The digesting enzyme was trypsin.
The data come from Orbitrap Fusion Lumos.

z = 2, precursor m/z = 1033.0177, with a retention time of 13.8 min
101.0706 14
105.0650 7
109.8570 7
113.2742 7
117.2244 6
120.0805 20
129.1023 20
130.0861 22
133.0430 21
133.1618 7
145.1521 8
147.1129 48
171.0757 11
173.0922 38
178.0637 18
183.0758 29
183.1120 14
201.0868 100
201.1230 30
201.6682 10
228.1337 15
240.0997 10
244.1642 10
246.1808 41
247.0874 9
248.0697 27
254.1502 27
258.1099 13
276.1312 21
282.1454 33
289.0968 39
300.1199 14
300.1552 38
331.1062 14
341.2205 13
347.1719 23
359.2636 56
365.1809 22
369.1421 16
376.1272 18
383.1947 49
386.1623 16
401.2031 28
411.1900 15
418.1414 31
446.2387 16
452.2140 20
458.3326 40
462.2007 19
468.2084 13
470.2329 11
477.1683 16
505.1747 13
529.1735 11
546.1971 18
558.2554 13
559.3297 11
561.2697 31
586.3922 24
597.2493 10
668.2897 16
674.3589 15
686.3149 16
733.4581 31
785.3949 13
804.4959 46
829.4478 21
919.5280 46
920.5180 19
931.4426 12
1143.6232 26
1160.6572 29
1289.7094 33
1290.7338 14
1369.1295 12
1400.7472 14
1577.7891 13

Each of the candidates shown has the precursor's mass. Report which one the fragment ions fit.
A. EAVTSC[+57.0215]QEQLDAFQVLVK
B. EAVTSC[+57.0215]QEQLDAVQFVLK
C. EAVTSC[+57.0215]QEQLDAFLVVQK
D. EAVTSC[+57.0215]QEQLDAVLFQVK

A, EAVTSC[+57.0215]QEQLDAFQVLVK. Per candidate, the matched b and y ions number 14 for A, 11 for B, 11 for C and 11 for D.

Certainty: secure, 99%
Ions assigned:
- y1, 147.1129
- y2, 246.1808
- y3, 359.2636
- y4, 458.3326
- y5, 586.3922
- y6, 733.4581
- y7, 804.4959
- y8, 919.5280
- y10, 1160.6572
- y11, 1289.7094
- y13, 1577.7891
- b2, 201.0868
- b3, 300.1552
- b4, 401.2031
- y1-H2O, 129.1023
- y1-NH3, 130.0861
- y12-NH3, 1400.7472
- b2-H2O, 183.0758
- b3-H2O, 282.1454
- b4-H2O, 383.1947
- a2, 173.0922
- internal-VT-H2O, 183.1120
- internal-VT, 201.1230
- internal-QV, 228.1337
- internal-QE-H2O, 240.0997
- internal-SC[+57.0215], 248.0697
- internal-QE, 258.1099
- internal-C[+57.0215]Q, 289.0968
- internal-QVL, 341.2205
- internal-AFQ, 347.1719
- internal-SC[+57.0215]Q, 376.1272
- internal-C[+57.0215]QE, 418.1414
- internal-AFQV, 446.2387
- internal-DAFQ, 462.2007
- internal-C[+57.0215]QEQ, 546.1971
- imm. Q, 101.0706
- imm. F, 120.0805
- imm. C(cam), 133.0430